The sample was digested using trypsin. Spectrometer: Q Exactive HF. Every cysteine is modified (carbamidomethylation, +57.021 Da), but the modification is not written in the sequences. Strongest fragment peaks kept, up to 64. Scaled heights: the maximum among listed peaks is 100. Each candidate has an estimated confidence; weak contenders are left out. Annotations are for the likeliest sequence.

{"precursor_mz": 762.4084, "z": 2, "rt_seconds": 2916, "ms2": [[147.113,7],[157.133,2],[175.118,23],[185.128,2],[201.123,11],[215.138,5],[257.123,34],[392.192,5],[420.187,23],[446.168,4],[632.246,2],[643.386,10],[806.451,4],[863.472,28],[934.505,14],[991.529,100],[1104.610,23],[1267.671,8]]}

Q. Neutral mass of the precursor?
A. 1522.802 Da. Working: subtract the proton mass 1.00728 from the m/z, then multiply by 2.

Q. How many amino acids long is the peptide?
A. Peptide length = 15 residues.

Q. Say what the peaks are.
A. 175.118: y1 +R, 643.386: y6, 806.451: y7 +Y, 863.472: y8 +G, 934.505: y9 +A, 991.529: y10 +G, 1104.610: y11 +I, 1267.671: y12 +Y, 257.123: b3 +GAQ, 420.187: b4 +Y, 392.192: a4, 157.133: internal IA-CO, 185.128: internal IA

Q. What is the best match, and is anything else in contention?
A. GAQYIGAGYGIANIR, highly likely, 90%

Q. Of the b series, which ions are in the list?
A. b3 and b4.